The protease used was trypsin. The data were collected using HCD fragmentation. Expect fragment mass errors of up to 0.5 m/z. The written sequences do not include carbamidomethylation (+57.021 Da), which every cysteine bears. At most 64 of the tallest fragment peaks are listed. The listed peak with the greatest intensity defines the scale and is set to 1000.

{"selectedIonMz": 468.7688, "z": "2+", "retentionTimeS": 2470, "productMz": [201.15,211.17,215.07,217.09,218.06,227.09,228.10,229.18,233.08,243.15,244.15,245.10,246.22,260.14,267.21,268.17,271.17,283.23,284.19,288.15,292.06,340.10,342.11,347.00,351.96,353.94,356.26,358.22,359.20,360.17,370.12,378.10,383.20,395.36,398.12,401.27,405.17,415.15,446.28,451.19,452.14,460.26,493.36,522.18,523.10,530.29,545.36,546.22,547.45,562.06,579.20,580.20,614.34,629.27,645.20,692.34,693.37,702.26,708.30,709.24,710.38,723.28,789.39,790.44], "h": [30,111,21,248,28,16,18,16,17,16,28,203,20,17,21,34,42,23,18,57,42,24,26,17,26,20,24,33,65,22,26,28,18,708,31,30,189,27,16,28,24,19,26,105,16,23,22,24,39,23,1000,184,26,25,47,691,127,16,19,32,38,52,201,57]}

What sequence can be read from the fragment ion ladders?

Precursor m/z = 468.7688, charge = 2+, neutral mass = 935.523 Da.

Take water plus a proton (19.018) as the start and read the y series from the C-terminus:
y2 288.15: +269.13 = a gap consistent with L/I + R
y3 359.20: +71.05 = A
y4 522.18: +162.98 = Y
y5 579.20: +57.02 = G
y6 692.34: +113.14 = L/I
y7 789.39: +97.05 = P
MH+ minus the last y ion: 147.14 = F

From a start of one proton (1.007), the b ions read from the N-terminal end:
b2 245.10: +244.09 = a gap consistent with D + E, or F + P, or L/I + M, or M(+15.99) + P
b3 358.22: +113.12 = L/I
b4 415.15: +56.93 = G

Putting the steps together: FPLGYA[269.13]. This is not a full sequence. L is written for L/I.

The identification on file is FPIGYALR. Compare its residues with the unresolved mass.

Gap 269.13 -> LR (269.185)
Peptide mass: 935.523 Da (calculated).

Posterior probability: 0.99
Explained peaks: a2 217.09 | b2 245.10 | y2-NH3 271.17 | y2 288.15 | b3-H2O 340.10 | y3-NH3 342.11 | b3 358.22 | y3 359.20 | y3 13C 360.17 | y7++ 395.36 | b4 415.15 | y4 522.18 | y4 13C 523.10 | y5 579.20 | y5 13C 580.20 | y6 692.34 | y6 13C 693.37 | y7 789.39 | y7 13C 790.44